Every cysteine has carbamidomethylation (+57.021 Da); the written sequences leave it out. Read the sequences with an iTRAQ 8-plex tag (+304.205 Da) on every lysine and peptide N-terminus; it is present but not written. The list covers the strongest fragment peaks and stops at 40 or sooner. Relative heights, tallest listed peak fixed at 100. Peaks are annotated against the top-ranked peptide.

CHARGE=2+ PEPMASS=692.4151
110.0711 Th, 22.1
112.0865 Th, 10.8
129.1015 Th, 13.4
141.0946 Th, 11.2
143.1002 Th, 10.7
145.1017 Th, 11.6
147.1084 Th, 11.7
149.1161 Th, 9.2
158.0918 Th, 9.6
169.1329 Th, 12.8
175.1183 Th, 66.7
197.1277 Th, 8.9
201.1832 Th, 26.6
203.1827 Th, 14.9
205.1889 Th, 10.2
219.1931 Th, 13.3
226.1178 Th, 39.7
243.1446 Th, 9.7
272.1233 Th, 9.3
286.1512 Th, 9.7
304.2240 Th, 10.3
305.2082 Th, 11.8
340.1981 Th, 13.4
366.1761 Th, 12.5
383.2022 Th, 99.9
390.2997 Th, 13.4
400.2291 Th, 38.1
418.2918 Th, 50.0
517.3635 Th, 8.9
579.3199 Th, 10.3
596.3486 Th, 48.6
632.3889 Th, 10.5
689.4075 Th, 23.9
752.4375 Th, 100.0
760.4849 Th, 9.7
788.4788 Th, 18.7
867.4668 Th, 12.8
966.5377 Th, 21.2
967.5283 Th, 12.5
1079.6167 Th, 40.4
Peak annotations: 110.0711 = imm H, 112.0865 = imm R-17, 158.0918 = y1-17, 175.1183 = y1, 305.2082 = intact tag, 390.2997 = a1, 418.2918 = b1, 517.3635 = b2, 579.3199 = y4-17, 596.3486 = y4, 632.3889 = b3, 752.4375 = y5, 760.4849 = a4, 788.4788 = b4, 867.4668 = y6, 966.5377 = y7, 967.5283 = y7 M+1
Rank 1: IVDRQRHR 99%
PTMs: only the fixed ones; Mass error: -0.4 ppm; Intensity explained: 49%; Cleavages seen: 5 of 7; Neutral mass: 1382.816 Da

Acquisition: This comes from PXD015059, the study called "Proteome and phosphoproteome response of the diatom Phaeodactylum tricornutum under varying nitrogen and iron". Sample source (organism): Phaeodactylum tricornutum. The sample: material: cells; fraction: fraction 2. Spectra were acquired on LTQ Orbitrap Velos.